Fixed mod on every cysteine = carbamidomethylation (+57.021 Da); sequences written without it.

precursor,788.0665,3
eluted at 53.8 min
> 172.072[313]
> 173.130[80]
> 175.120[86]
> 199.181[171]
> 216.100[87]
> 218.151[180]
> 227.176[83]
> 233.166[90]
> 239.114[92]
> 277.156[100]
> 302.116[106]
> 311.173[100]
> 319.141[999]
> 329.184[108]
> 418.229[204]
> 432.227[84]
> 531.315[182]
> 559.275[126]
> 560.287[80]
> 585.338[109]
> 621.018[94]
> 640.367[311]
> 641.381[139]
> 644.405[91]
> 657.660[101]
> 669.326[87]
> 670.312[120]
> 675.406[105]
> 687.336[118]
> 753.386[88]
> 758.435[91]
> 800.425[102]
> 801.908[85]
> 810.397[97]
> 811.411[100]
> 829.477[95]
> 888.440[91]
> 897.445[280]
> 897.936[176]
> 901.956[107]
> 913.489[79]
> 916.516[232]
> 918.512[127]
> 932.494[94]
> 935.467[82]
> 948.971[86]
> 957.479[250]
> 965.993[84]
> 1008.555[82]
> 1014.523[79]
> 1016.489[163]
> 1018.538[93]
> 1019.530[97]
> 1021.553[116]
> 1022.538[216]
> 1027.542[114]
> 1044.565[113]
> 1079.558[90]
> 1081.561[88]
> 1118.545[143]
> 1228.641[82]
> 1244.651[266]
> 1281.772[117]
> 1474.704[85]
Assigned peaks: 172.072 -> b2, 199.181 -> internal LL-CO, 216.100 -> internal QS, 218.151 -> y2, 227.176 -> internal LL, 302.116 -> b3-NH3, 319.141 -> b3, 329.184 -> y3-H2O, 418.229 -> y4, 432.227 -> b4, 531.315 -> y5, 560.287 -> b5, 644.405 -> y6, 758.435 -> y7, 801.908 -> y15(2+), 829.477 -> y8, 901.956 -> y17(2+), 916.516 -> y9, 957.479 -> y18-NH3(2+), 965.993 -> y18(2+), 1022.538 -> y19(2+), 1027.542 -> y10-NH3, 1044.565 -> y10, 1118.545 -> b10, 1244.651 -> y12, 1474.704 -> y14
Top hit: NGFIQSLKDDP[Oxidation]SQSANLLAEAK (confidence 0.75)

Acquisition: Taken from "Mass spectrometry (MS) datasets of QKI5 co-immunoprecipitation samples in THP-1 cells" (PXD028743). The sample under study is from Homo sapiens. Sample details: strain: THP-1; material: nuclear lysate; treatment: anti-QKI5 immunoprecipitation. Enzyme: trypsin. Instrument used: Q Exactive. Fragmentation used: HCD.